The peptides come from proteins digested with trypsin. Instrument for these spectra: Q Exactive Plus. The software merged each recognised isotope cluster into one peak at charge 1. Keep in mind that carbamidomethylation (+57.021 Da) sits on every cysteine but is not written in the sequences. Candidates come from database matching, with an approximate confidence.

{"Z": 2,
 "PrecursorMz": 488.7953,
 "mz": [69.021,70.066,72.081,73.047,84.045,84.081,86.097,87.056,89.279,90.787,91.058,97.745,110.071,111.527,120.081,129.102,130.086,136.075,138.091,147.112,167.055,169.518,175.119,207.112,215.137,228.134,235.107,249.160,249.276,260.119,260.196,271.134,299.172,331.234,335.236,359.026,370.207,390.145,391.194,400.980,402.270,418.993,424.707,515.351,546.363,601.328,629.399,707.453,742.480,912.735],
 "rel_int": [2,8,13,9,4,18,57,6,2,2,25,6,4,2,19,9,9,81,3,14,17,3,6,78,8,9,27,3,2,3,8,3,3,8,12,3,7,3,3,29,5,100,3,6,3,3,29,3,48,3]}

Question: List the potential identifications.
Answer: AYLNLAALK
Posterior probability: 0.99

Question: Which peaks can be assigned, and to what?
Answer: imm. Y = 136.075; a2 = 207.112; imm. L/I = 86.097; y7 = 742.480; y6 = 629.399; b2 = 235.107; imm. K-NH3 = 84.081; y1 = 147.112; y1-H2O = 129.102; y1-NH3 = 130.086; int. LN = 228.134; y2 = 260.196; y3 = 331.234; int. NLAA = 370.207; y5 = 515.351; imm. N = 87.056; y4 = 402.270; int. YLN = 391.194; int. NLA = 299.172